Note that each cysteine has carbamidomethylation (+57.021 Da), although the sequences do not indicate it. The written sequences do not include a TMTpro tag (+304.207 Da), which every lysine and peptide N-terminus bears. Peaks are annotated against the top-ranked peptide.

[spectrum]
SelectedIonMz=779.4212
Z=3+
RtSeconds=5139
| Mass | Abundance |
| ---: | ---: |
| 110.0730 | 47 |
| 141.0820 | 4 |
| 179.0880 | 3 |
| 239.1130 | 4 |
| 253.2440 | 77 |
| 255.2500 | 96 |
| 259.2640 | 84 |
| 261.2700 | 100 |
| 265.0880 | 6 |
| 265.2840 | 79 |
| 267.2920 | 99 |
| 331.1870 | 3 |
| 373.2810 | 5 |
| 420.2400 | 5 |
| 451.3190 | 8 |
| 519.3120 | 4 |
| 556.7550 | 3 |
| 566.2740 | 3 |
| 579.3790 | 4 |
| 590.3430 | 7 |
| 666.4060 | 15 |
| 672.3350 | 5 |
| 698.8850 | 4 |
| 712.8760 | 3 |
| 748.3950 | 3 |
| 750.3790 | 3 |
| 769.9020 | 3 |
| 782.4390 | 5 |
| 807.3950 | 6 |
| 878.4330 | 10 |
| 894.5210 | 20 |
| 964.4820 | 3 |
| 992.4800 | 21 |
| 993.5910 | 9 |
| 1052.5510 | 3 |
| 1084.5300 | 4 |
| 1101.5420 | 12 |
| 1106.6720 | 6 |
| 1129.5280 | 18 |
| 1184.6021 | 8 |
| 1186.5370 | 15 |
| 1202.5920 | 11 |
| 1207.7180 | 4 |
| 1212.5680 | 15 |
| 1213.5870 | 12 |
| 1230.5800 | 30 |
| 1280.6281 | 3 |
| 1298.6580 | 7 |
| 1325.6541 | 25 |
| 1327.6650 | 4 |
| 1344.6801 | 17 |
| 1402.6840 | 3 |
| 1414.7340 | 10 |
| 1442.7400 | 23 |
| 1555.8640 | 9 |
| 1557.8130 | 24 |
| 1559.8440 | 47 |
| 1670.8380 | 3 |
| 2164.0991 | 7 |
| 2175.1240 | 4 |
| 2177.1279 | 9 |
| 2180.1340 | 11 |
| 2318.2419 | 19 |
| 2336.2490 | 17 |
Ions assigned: [(451.32, "y1"), (579.38, "y2"), (666.41, "y3"), (894.52, "y5"), (993.59, "y6"), (1106.67, "y7"), (1207.72, "y8"), (420.24, "b1"), (519.31, "b2"), (590.34, "b3"), (750.38, "b4"), (807.40, "b5"), (878.43, "b6"), (992.48, "b7"), (1129.53, "b8"), (1230.58, "b9"), (672.34, "b10++"), (1442.74, "b11"), (1670.84, "b13"), (556.76, "b8-NH3++"), (1212.57, "b9-H2O"), (1325.65, "b10-H2O"), (712.88, "b11-H2O++"), (769.90, "b12-NH3++"), (964.48, "a7"), (1101.54, "a8"), (1202.59, "a9"), (1414.73, "a11"), (2336.25, "precursor"), (110.07, "imm(H)")]
Top candidate: DVACGANHTLVLDSQK
Reliability: 0.99
Other contenders: none
Modifications: only the fixed ones | Formula: C87[13C]14H168N24[15N]4O32S | Calculated monoisotopic mass: 2335.2451 Da | Error: -1.4 ppm | Source protein: Protein RCC2 (Rcc2, A0A3L7I8Y1) | Protein positions: 332-347 | Species: Cricetulus griseus | Precursor neutral mass: 2335.242 Da

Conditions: Sample species: Cricetulus griseus. Recorded for this sample: run type: fraction series; strain: CHO-K1 GS; material: cells; extract: tryptic peptides, high pH reversed-phase fraction; fraction: fraction 3. Proteins were cut into peptides with trypsin. The mass spectrometer used for acquisition was timsTOF Pro.